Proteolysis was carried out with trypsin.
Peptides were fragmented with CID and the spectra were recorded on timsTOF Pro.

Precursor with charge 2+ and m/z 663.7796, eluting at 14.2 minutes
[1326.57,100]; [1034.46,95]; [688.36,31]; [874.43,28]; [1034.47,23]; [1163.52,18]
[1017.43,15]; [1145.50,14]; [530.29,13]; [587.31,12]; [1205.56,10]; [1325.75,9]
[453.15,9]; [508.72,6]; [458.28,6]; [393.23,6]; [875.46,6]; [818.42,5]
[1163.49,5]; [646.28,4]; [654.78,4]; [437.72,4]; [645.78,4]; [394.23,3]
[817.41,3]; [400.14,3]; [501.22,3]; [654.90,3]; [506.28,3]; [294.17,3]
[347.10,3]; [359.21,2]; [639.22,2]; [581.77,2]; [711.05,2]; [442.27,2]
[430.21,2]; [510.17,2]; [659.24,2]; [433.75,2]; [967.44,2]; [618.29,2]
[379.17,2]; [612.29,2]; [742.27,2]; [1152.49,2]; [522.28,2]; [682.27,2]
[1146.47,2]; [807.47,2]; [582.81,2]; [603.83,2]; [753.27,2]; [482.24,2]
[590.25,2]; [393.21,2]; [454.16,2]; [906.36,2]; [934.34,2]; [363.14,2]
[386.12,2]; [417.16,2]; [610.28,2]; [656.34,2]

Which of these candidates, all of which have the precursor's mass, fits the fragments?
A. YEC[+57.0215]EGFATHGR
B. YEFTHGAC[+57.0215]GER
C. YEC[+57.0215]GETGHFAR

It's C: YEC[+57.0215]GETGHFAR. Number of matched b and y ions: 6 for A, 2 for B and 11 for C.

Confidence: high, 99%
Labelled peaks: 294.17 [y5++], 393.23 [y3], 437.72 [y8++], 453.15 [b3], 508.72 [y9-H2O++], 510.17 [b4], 530.29 [y4], 587.31 [y5], 639.22 [b5], 654.78 [parent-H2O++], 688.36 [y6], 817.41 [y7], 874.43 [y8], 934.34 [b8], 1017.43 [y9-NH3], 1034.46 [y9], 1145.50 [y10-H2O], 1146.47 [y10-NH3], 1163.49 [y10], 1326.57 [parent]